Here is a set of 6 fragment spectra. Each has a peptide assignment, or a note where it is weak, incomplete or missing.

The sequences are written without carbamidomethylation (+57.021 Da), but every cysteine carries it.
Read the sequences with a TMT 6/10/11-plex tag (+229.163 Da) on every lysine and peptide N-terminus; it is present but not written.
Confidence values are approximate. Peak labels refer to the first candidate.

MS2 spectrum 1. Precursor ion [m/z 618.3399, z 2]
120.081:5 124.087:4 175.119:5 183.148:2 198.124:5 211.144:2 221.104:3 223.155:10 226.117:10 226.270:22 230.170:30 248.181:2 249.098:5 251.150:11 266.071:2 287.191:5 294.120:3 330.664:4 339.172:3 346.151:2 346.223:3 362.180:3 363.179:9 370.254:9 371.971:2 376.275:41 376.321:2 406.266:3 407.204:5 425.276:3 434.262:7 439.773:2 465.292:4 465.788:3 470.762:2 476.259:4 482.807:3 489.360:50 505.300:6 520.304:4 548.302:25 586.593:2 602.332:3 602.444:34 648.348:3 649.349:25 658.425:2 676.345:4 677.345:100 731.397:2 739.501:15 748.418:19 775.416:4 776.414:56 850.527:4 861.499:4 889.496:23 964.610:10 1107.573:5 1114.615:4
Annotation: no ion series assigned
Possible peptides: no confident match

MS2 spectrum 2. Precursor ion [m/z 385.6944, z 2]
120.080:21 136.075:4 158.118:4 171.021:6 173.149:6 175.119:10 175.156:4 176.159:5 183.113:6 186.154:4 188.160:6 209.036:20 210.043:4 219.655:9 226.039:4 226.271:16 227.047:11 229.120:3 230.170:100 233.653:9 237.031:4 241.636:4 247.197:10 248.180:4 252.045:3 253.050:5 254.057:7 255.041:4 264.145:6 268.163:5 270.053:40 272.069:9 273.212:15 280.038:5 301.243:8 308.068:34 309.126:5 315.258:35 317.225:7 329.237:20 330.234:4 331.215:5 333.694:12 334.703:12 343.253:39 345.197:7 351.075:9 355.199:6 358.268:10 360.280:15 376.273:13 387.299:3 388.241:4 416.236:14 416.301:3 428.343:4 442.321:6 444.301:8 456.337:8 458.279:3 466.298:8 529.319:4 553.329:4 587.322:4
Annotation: no ion series assigned
Possible peptides: no reliable match

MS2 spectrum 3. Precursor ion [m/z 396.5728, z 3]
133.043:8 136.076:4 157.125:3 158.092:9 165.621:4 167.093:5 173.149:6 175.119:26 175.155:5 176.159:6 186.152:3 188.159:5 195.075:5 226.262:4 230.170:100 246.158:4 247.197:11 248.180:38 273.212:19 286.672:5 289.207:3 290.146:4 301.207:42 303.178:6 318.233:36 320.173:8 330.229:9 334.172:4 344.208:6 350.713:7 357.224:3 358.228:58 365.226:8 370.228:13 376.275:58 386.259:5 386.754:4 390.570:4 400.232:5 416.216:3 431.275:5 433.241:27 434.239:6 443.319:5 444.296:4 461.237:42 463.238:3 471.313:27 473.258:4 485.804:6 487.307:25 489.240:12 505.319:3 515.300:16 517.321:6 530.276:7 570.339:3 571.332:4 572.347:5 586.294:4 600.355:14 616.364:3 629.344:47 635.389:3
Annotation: no ion series assigned
Possible peptides: unassigned

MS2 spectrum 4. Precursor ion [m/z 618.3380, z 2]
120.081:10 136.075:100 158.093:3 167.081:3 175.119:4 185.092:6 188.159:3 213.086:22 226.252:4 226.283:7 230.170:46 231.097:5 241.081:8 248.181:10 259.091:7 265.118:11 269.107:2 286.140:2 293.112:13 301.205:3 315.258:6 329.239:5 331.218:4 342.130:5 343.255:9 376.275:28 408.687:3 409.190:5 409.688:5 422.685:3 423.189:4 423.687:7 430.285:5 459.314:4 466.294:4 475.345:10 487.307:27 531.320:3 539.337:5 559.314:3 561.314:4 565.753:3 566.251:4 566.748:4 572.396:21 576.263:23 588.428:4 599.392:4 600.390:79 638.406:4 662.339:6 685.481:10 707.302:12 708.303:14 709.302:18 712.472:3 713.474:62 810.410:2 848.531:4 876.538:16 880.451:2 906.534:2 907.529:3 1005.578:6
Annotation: no ion series assigned
Possible peptides: no reliable match

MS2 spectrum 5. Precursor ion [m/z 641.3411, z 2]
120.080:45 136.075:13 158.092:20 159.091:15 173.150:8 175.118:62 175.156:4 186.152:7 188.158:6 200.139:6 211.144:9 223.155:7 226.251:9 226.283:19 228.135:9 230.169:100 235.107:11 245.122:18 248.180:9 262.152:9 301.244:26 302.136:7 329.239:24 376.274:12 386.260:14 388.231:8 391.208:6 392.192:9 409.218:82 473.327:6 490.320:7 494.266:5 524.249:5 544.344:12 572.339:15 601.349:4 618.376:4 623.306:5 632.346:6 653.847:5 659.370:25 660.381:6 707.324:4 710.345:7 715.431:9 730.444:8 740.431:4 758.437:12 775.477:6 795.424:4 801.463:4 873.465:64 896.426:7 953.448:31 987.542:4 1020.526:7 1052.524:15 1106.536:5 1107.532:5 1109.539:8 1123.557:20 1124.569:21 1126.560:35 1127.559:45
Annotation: no ion series assigned
Possible peptides: not identified

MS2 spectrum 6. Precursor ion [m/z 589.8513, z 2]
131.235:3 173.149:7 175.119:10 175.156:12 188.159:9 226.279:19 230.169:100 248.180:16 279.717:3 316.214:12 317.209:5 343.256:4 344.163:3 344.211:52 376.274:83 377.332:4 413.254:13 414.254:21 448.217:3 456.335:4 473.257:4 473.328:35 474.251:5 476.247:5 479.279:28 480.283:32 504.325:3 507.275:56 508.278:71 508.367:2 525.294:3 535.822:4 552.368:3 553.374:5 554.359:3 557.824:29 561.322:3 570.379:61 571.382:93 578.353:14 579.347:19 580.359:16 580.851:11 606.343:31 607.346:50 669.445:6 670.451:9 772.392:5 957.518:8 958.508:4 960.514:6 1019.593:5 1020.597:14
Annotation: no ion series assigned
Possible peptides: no reliable match

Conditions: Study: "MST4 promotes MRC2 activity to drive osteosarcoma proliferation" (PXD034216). Derived from Homo sapiens. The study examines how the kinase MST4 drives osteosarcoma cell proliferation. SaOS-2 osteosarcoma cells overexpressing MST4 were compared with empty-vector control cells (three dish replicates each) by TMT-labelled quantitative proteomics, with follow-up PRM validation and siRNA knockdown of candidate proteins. Sample details: strain: SaOS-2; material: osteosarcoma cells; tmt mix: MST4 overexpression and empty vector control, three replicates each. Enzymatic digestion was performed using trypsin. Spectra were recorded on Orbitrap Fusion using HCD fragmentation.